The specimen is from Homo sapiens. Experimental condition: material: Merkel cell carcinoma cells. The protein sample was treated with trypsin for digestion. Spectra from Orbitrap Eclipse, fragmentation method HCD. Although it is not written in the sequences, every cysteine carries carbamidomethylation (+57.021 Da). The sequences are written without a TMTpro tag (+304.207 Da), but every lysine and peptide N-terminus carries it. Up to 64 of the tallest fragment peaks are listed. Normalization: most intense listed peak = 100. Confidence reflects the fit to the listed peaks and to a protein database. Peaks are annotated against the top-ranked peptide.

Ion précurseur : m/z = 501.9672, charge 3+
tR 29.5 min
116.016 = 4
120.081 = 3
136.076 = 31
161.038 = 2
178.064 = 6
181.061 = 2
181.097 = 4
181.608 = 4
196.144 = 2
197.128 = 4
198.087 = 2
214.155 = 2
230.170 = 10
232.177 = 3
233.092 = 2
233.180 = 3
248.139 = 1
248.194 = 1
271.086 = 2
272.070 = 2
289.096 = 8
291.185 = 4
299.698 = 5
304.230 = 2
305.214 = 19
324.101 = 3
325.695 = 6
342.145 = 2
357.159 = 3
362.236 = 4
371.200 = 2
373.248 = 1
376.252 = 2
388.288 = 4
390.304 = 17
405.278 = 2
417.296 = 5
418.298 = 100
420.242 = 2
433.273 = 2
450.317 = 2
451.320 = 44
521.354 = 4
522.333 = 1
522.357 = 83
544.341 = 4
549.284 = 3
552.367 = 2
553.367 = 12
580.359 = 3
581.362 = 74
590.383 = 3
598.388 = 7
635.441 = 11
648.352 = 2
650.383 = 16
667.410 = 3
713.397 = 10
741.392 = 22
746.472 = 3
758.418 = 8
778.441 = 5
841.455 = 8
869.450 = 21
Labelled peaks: y1 at 451.320, y2 at 522.357, y3 at 635.441, b1 at 418.298, b2 at 581.362, b3 at 741.392, b4 at 869.450, y4-NH3 at 746.472, a1 at 390.304, a2 at 553.367, a3 at 713.397, a4 at 841.455, internal CQ at 289.096, internal YC at 324.101, immonium Y at 136.076, tag ion at 305.214
Sequence: LYCQIAK
Probability correct: 99%
Close rivals: -
Mods: only the fixed ones | Backbone bonds with an ion: 6 of 6 | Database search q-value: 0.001 | Precursor neutral mass: 1502.880 Da | Residues the ladder does not order: none